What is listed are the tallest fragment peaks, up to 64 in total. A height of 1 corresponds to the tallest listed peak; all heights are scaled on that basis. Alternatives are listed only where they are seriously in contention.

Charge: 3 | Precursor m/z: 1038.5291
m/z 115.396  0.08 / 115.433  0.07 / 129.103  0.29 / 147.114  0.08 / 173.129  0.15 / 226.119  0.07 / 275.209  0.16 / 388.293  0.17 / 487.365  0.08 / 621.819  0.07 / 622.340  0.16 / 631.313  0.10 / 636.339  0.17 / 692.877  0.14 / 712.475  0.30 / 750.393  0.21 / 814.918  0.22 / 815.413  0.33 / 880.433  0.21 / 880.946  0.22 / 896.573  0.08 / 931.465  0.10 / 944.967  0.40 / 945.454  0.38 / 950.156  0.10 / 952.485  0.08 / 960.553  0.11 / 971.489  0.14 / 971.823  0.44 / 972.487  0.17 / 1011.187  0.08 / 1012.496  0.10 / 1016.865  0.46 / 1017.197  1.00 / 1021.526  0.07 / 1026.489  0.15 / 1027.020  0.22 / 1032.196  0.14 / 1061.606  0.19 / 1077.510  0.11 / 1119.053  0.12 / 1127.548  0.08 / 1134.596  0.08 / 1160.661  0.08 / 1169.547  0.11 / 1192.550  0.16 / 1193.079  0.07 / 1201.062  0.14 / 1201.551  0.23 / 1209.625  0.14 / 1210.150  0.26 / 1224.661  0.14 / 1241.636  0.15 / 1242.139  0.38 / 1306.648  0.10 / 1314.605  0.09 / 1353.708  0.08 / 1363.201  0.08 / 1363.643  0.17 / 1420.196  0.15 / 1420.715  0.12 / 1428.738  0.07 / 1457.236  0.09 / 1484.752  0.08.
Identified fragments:
ion	m/z
y(1)-18	129.103
y(1)	147.114
a(2)	173.129
y(2)	275.209
y(3)	388.293
y(4)	487.365
b(6)	631.313
b(11)^2+	636.339
b(12)^2+	692.877
y(6)	712.475
b(13)^2+	750.393
b(14)^2+	814.918
b(14)^2+ isotope	815.413
b(15)^2+	880.433
b(16)^2+	944.967
y(23)^3+	952.485
y(8)	960.553
y(24)^3+	971.489
y(24)^3+ isotope	971.823
parent-64^3+	1016.865
parent-64^3+ isotope	1017.197
b(9)	1021.526
b(17)^2+	1026.489
parent-18^3+	1032.196
y(9)	1061.606
b(19)^2+	1127.548
b(10)	1134.596
b(20)-17^2+	1192.550
b(20)^2+	1201.062
y(10)	1224.661
y(20)^2+	1241.636
y(20)^2+ isotope	1242.139
y(11)	1353.708
y(12)	1484.752
Sequence: SLGPFEPHRLHLDEMEYTTM[+15.9949]PQVLKK selected as M+1
Assignment confidence: 0.90
Neutral mass: 3112.565 Da (M+1 peak)

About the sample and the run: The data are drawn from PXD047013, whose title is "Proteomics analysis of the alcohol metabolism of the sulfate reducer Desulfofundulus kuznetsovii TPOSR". The biological material was derived from Desulfofundulus sp. TPOSR. Proteins were cut into peptides with trypsin. The measurements used Orbitrap Exploris 480 as the mass spectrometer and HCD for fragmentation.